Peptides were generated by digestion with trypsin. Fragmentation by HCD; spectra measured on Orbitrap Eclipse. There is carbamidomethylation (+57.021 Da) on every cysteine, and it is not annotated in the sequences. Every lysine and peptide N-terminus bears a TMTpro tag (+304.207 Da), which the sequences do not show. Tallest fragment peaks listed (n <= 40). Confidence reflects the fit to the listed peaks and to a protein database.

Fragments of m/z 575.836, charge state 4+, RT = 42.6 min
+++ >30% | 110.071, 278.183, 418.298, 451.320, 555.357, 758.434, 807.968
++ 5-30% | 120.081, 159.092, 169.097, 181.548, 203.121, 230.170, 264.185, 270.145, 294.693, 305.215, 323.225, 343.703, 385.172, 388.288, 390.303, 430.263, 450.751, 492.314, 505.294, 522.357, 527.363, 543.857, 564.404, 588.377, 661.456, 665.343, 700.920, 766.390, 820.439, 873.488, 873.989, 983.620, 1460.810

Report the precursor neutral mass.
The expression (m/z − 1.00728) × 4 evaluates to 2299.315 Da.

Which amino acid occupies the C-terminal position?
Lysine (K).

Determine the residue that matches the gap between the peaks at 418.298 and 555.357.
The match is histidine (H): gap 137.059, residue mass 137.059.

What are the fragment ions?
immonium H 110.071; immonium F 120.081; b2^2 278.183; cleaved tag 305.215; b3^2 343.703; a1 390.303; b1 418.298; b5^2 450.751; y1 451.320; y6^2 492.314; a2 527.363; b2 555.357; y2 564.404; y3 661.456; y9^2 700.920; y10^2 758.434; y11^2 807.968; b11^2 820.439; y12^2 873.488; y12^2 M+1 873.989; y6 983.620

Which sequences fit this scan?
IHMVDNFRPPQPLK
Match confidence: confident

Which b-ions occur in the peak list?
b1, b2, b3, b5 and b11.

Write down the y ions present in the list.
y1, y2, y3, y6, y9, y10, y11 and y12.

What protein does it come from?
Carbonic anhydrase 7 (Ca7, Q9ERQ8), residues 241 to 254 (not unique: other genes encoding it, 1).